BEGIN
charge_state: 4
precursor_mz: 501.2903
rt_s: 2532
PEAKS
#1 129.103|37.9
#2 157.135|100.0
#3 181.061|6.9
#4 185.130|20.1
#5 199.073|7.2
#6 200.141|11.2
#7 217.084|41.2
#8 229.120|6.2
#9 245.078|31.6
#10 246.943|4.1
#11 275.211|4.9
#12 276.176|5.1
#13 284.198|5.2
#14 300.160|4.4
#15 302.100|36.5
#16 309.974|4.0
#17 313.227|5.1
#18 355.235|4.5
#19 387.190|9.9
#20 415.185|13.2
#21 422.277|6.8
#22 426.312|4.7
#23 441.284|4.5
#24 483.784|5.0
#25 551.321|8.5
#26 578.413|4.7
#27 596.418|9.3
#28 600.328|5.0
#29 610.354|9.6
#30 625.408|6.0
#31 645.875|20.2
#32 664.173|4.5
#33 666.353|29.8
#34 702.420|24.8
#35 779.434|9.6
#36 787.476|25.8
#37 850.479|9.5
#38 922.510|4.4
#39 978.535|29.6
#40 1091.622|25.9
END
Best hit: ALDEGLIAKLGAAIDEFKK, 99%
Molecular formula: C91H152N22O28 | Intensity explained: 87% | Source protein: ATP synthase subunit alpha (atpA, A0A4P6HP40) | Neutral mass: 2001.132 Da
Peak assignments:
- 129.10: y1-H2O
- 157.14: a2
- 185.13: b2
- 200.14: AK internal
- 217.08: DE-CO internal
- 229.12: LD internal
- 245.08: DE internal
- 275.21: y2
- 284.20: GLI internal
- 300.16: b3
- 302.10: DEG internal
- 313.23: IAK internal
- 355.24: GLIA internal
- 415.19: LDEG internal
- 422.28: y3
- 426.31: LIAK internal
- 551.32: y4
- 610.35: y11(2+)
- 645.88: y12(2+)
- 666.35: y5
- 702.42: y13(2+)
- 779.43: y6
- 787.48: y15(2+)
- 850.48: y7
- 978.54: y9
- 1091.62: y10

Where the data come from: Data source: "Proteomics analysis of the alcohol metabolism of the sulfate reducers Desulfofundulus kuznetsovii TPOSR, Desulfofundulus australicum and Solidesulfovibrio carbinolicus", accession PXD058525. Recorded for this sample: material: cells; genotype: wild type; treatment: electron donor: ethanol; dose: 20 mM; medium: sulfate basal medium with cobalt and vitamin B12; time: mid-exponential phase. For digestion, trypsin was used. Mass spectrometer Orbitrap Exploris 480, fragmentation HCD.